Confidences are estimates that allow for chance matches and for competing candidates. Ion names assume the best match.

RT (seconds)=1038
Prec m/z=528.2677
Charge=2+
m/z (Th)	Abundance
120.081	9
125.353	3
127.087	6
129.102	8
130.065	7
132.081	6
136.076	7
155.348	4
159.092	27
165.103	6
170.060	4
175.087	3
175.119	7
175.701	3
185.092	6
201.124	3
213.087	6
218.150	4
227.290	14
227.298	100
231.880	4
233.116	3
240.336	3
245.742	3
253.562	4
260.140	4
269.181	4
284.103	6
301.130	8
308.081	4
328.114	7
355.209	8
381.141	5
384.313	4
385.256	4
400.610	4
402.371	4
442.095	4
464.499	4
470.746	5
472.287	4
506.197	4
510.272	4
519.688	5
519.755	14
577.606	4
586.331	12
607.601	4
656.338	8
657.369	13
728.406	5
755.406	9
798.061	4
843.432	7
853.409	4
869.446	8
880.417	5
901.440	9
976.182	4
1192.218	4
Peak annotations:
ion	m/z
y1-H2O	129.102
imm. W	159.092
y2-NH3	201.124
y2	218.150
b2-NH3	284.103
b2	301.130
y3	355.209
parent-NH3 2+	519.755
y6	656.338
y7	755.406
y8	869.446
Best match: WNVDSVHAK
Estimated confidence: 99%
Molecular formula: C47H70N14O14
Mass error: +1.2 ppm
Backbone bonds with an ion: 5 of 8
From protein: Alpha-parvin (PARVA, Q9NVD7)
Protein's organism: Homo sapiens
Neutral mass: 1054.521 Da
Order not shown by the fragments: D4-V6, A8-K9

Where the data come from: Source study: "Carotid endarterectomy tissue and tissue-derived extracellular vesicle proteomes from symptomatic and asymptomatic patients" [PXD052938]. The specimen is from Homo sapiens. The protease used was trypsin. Setup: Orbitrap Exploris 480, HCD.